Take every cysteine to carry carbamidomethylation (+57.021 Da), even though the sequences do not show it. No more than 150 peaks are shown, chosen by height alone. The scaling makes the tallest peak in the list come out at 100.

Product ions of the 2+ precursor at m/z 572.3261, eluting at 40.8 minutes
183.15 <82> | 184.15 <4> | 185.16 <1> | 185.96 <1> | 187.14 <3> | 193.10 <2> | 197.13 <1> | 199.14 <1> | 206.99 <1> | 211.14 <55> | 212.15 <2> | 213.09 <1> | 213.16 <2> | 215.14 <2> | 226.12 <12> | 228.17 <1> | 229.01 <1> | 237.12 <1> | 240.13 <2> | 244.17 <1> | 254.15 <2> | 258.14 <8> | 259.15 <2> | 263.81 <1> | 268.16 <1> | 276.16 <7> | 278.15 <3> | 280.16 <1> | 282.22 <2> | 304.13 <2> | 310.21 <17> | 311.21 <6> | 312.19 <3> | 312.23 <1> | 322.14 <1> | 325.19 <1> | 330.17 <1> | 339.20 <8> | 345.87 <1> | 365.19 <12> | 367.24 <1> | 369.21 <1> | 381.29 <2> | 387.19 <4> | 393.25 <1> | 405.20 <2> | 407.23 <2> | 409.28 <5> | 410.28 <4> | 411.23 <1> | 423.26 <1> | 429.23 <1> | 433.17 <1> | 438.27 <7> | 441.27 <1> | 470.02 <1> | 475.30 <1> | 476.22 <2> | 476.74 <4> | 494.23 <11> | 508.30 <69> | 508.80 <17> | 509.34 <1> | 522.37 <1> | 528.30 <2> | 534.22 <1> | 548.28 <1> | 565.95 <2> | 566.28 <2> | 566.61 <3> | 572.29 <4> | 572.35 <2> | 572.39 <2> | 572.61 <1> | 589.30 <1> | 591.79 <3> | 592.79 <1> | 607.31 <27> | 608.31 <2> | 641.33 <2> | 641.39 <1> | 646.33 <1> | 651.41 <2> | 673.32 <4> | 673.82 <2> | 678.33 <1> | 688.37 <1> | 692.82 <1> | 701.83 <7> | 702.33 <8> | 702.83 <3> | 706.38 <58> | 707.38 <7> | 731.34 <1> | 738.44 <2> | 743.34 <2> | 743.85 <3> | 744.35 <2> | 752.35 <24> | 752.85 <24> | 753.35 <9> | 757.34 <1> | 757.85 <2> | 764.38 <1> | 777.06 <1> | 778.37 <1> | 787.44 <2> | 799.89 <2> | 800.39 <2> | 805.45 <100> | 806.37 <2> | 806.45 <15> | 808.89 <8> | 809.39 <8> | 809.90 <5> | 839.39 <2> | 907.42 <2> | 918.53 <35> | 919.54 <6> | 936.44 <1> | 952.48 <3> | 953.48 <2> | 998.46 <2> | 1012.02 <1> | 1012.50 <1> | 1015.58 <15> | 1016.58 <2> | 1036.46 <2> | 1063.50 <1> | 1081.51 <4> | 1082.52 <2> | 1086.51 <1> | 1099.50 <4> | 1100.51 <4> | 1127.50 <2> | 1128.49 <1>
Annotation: 278.15 is y(2), 365.19 is y(3), 494.23 is y(4), 607.31 is y(5), 706.38 is y(6), 805.45 is y(7), 918.53 is y(8), 1015.58 is y(9), 508.30 is y(9)^2, 226.12 is b(3), 339.20 is b(4), 438.27 is b(5), 476.22 is y(4)-H2O, 589.30 is y(5)-H2O, 688.37 is y(6)-H2O, 787.44 is y(7)-H2O, 311.21 is a(4), 410.28 is a(5), 183.15 is int(PL-CO), 185.16 is int(LV-CO), 199.14 is int(VV), 211.14 is int(PL), 213.16 is int(LV), 310.21 is int(PLV), 312.23 is int(LVV), 330.17 is int(IES), 409.28 is int(PLVV), 429.23 is int(VIES), 441.27 is int(VVIE), 522.37 is int(PLVVI), 651.41 is int(PLVVIE), 184.15 is int(PL-CO) M+1, 212.15 is int(PL) M+1, 508.80 is y(9)^2 M+1, 608.31 is y(5) M+1, 707.38 is y(6) M+1, 806.45 is y(7) M+1, 919.54 is y(8) M+1, 1016.58 is y(9) M+1
Best candidate: GAPLVVIESMK
Confidence: very high
Competing matches: n/a
Modifications: none
Elemental formula: C51H90N12O15S
Monoisotopic mass: 1142.6369 Da
Mass error: +0.6 ppm
Explained intensity: 70%
Backbone bonds with an ion: 8 of 10
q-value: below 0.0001
Species: Chaetomium thermophilum
Measured neutral mass: 1142.638 Da
Order taken from the database: G1-A2, M10-K11

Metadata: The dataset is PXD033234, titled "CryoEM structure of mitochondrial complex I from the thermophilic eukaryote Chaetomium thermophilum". This one is from Thermochaetoides thermophila. Sample details: material: purified mitochondrial complex I. The digesting enzyme was trypsin. Instrument: Orbitrap Fusion Lumos (fragmentation by HCD).